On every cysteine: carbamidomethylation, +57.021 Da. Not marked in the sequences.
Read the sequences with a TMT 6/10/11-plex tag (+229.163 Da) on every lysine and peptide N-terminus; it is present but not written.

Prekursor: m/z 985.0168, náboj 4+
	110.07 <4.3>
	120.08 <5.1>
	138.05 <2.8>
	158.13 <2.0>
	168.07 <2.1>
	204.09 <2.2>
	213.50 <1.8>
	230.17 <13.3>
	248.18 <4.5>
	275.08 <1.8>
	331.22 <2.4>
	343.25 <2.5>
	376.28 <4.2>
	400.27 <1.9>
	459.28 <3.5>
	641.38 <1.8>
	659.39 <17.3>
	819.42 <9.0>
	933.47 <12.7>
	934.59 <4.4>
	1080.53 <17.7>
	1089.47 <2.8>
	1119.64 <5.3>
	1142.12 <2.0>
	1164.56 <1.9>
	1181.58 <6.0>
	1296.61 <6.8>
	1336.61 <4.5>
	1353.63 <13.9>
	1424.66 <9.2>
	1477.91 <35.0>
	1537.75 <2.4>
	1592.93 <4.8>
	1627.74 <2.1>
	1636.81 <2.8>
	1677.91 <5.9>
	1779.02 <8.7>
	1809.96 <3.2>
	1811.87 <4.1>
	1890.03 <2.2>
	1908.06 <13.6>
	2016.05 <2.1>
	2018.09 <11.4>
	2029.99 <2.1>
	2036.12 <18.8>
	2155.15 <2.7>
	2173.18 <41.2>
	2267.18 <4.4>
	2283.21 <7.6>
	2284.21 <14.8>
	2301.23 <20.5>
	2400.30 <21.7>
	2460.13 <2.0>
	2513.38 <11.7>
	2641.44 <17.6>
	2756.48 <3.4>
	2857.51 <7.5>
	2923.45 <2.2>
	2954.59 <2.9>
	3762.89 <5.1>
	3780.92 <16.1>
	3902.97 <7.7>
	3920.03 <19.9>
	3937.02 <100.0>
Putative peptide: TQTVCNFTDGALVQHQEWDGKESTITRK
Confidence: firm
Elemental formula: C162[13C]12H277N44[15N]3O54S | Calculated mass: 3936.0408 Da | Precursor mass error: -0.7 ppm | Measured neutral mass: 3936.038 Da | Stretches of unproven order: T3-V4, G20-E22, S23-R27
Peak assignments: 110.07 = immonium H | 120.08 = immonium F | 230.17 = intact tag | 275.08 = int CN | 331.22 = b1 | 376.28 = y1 | 459.28 = b2 | 641.38 = b4-H2O | 659.39 = b4 | 819.42 = b5 | 933.47 = b6 | 934.59 = y6 | 1080.53 = b7 | 1142.12 = y15-H2O++ | 1164.56 = b8-NH3 | 1181.58 = b8 | 1296.61 = b9 | 1336.61 = b10-NH3 | 1353.63 = b10 | 1424.66 = b11 | 1477.91 = y9 | 1537.75 = b12 | 1592.93 = y10 | 1636.81 = b13 | 1779.02 = y11 | 1890.03 = y12-H2O | 1908.06 = y12 | 2018.09 = y13-H2O | 2029.99 = b16 | 2036.12 = y13 | 2155.15 = y14-H2O | 2173.18 = y14 | 2283.21 = y15-H2O | 2284.21 = y15-NH3 | 2301.23 = y15 | 2400.30 = y16 | 2460.13 = b19 | 2513.38 = y17 | 2641.44 = y19 | 2756.48 = y20 | 2857.51 = y21 | 3937.02 = precursor

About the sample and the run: Sample species: Homo sapiens. Digestion: trypsin. Instrument | Q Exactive HF-X. Note that fragments of known charge are reported as if singly charged.